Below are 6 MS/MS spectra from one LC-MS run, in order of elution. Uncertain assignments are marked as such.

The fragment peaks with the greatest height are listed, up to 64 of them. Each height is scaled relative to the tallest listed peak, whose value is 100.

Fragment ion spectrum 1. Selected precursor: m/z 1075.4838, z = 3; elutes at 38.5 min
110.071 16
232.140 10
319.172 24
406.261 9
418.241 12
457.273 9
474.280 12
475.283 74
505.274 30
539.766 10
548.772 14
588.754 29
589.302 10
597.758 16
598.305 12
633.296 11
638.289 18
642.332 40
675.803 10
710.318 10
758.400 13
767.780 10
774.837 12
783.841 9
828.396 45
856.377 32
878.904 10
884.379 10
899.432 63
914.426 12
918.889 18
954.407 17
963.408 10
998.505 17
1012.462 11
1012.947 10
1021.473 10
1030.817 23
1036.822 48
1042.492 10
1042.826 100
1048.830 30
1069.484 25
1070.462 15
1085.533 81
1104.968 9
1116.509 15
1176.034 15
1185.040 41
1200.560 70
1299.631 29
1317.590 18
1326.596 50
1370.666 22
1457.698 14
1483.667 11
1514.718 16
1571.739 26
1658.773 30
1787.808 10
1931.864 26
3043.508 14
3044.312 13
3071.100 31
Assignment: (tmtpro)-TS(ph)PADHGGSVGSESGGSAVDSVAGEHSVSGR (0.98)
Calculated monoisotopic mass: 3223.4340 Da
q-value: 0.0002
Measured neutral mass: 3223.430 Da
Assigned peaks: {"1042.826": "precursor-H3PO4^3", "1085.533": "y11", "475.283": "b2-H3PO4", "1200.560": "y12", "899.432": "y9", "1326.596": "y29^2", "828.396": "y8", "1185.040": "y26^2", "642.332": "y6", "856.377": "b5", "1658.773": "y18", "505.274": "y5", "1299.631": "y13", "588.754": "b9-H2O^2", "1571.739": "y17", "1931.864": "y21", "1069.484": "precursor-H2O^3", "319.172": "y3", "1370.666": "y14", "638.289": "b10-H2O^2", "918.889": "b17-H2O^2", "1317.590": "y29-H2O^2", "954.407": "b18-H2O^2", "998.505": "y10", "1514.718": "y16", "110.071": "imm(H)", "597.758": "b9^2", "1176.034": "y26-H2O^2", "1116.509": "y25^2", "1070.462": "b20^2", "1457.698": "y15", "548.772": "b9-H3PO4^2", "758.400": "b5-H3PO4", "914.426": "b18-H3PO4^2", "774.837": "b13-H2O^2", "418.241": "y4", "598.305": "b10-H3PO4^2", "963.408": "b18^2", "1021.473": "b20-H3PO4^2", "675.803": "b11^2", "232.140": "y2", "1012.947": "b19^2", "710.318": "b12-H2O^2", "884.379": "b16^2", "878.904": "b17-H3PO4^2", "1787.808": "y19", "783.841": "b13^2", "1104.968": "b21-H2O^2", "406.261": "b1"}

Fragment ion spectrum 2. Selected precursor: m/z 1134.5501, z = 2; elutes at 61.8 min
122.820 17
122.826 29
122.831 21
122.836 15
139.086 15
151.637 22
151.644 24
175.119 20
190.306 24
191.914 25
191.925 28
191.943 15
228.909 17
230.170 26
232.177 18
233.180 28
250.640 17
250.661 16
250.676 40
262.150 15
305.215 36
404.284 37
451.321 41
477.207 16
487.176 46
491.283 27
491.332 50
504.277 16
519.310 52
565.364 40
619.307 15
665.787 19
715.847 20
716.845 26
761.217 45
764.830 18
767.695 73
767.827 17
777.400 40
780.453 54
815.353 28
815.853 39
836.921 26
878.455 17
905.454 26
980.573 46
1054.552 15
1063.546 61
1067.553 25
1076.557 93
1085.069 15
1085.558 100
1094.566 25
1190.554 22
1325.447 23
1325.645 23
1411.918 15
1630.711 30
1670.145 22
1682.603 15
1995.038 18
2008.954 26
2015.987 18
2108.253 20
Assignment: (tmtpro)-VDEETS(ph)QDSLSQNK(tmtpro) (0.90); else (tmtpro)-VDEET(ph)SQDSLSQNK(tmtpro) (0.10)
The site of the modification is ambiguous.
Calculated monoisotopic mass: 2267.0815 Da
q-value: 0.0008
Measured neutral mass: 2267.086 Da
Assigned peaks (first sequence): {"1085.558": "precursor-H3PO4^2", "780.453": "y4", "519.310": "b2", "980.573": "y6", "451.321": "y1", "777.400": "b4", "565.364": "y2", "404.284": "b1", "305.215": "tag ion", "1190.554": "b8-H3PO4"}

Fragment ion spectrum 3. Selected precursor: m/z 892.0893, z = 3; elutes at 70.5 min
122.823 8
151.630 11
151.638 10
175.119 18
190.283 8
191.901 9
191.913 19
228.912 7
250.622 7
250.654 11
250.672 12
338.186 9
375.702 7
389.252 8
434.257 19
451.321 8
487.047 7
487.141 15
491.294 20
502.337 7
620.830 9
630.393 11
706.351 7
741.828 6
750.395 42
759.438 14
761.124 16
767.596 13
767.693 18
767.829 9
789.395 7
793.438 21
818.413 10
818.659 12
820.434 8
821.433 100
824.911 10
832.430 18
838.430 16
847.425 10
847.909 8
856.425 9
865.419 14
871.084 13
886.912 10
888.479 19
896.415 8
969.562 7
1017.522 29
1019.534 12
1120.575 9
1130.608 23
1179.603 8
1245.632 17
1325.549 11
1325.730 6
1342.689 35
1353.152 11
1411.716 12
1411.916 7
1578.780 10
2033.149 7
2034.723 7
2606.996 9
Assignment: (tmtpro)-ETTGGAPTM(ox)S(ph)PDLEQEQLTIR (0.85); else anything else (0.15)
Calculated monoisotopic mass: 2673.2529 Da
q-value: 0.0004
Measured neutral mass: 2673.246 Da
Assigned peaks: {"821.433": "b6", "750.395": "b5", "793.438": "a6", "434.257": "b1", "175.119": "y1", "759.438": "y6", "1019.534": "b8", "630.393": "y5", "389.252": "y3", "502.337": "y4"}

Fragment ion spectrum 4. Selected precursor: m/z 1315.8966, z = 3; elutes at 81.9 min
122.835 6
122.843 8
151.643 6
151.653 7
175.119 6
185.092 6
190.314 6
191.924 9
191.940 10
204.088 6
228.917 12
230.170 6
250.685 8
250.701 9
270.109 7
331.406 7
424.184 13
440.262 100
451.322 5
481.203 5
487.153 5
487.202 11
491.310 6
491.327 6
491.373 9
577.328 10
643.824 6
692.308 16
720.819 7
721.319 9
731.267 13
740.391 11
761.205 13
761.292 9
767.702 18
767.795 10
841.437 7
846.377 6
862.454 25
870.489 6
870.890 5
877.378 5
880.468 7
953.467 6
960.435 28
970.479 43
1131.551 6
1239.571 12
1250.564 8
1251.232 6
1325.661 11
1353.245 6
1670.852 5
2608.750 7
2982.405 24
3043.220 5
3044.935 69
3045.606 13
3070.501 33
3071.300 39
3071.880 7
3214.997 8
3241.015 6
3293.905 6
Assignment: (tmtpro)-NSAYTEPGDSC(cam)VDM(ox)ETDPSEGPGPGDPAGGGT(ph)PPAR (0.90)
Calculated monoisotopic mass: 3944.6315 Da
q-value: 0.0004
Measured neutral mass: 3944.668 Da
Assigned peaks: {"440.262": "y4", "970.479": "b6", "960.435": "y10", "862.454": "y10-H3PO4", "692.308": "y15^2", "424.184": "int. PGPGD", "740.391": "b4", "577.328": "b3", "721.319": "y16^2 isotope", "720.819": "y16^2", "841.437": "b5", "270.109": "int. PGD", "175.119": "y1", "1131.551": "y13-H3PO4", "877.378": "y19^2"}

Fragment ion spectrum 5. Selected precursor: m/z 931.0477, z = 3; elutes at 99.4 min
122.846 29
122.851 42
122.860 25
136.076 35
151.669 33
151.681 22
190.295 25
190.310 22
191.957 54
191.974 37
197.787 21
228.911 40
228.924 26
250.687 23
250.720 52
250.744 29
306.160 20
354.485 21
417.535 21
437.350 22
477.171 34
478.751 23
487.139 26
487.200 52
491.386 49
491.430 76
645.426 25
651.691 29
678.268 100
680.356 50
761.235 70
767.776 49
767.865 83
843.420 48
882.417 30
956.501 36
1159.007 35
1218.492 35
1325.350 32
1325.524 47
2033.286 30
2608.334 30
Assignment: (tmtpro)-SNSSYLGSDEMGS(ph)GDELPC(cam)DMR (0.80); else (tmtpro)-SNSSYLGS(ph)DEMGSGDELPC(cam)DMR (0.05)
The site of the modification is ambiguous.
Measured neutral mass: 2790.121 Da
Assigned peaks (first sequence): {"678.268": "y5", "680.356": "b4", "843.420": "b5", "956.501": "b6", "136.076": "imm(Y)", "1218.492": "y11-H3PO4", "306.160": "y2"}

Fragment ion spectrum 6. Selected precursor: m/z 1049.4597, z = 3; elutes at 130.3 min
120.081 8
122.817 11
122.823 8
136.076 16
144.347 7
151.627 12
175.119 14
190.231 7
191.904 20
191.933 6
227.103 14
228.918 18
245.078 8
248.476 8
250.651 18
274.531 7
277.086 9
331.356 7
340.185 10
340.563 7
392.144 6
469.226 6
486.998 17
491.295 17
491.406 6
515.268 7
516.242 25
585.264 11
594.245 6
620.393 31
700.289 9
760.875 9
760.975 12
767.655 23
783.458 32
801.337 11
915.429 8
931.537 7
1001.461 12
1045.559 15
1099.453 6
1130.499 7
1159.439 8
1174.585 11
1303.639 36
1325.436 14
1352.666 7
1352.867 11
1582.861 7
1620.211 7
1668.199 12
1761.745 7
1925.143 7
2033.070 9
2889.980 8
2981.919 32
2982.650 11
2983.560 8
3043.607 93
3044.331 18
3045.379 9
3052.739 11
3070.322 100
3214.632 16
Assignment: (tmtpro)-TTLYFDEEPELEM(ox)ESLTDS(ph)PEDR (0.99)
Calculated monoisotopic mass: 3145.3535 Da
Measured neutral mass: 3145.357 Da
Assigned peaks: {"1303.639": "b8", "783.458": "b4", "620.393": "b3", "516.242": "y4", "136.076": "imm(Y)", "1045.559": "b6", "175.119": "y1", "1001.461": "y9-H3PO4", "1174.585": "b7", "585.264": "y5-H3PO4", "801.337": "y7-H3PO4", "340.185": "int. PEL", "700.289": "y6-H3PO4", "120.081": "imm(F)", "1130.499": "y10-H3PO4", "392.144": "int. FDE", "469.226": "int. EPEL"}

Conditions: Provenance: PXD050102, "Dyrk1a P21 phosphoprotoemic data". Sample origin: Mus musculus. The sample: material: whole brain; time: postnatal day 21; extract: phosphopeptide immunoaffinity enrichment. Digestion enzyme: trypsin. The peptide ions were fragmented by HCD; the mass spectrometer was Orbitrap Fusion.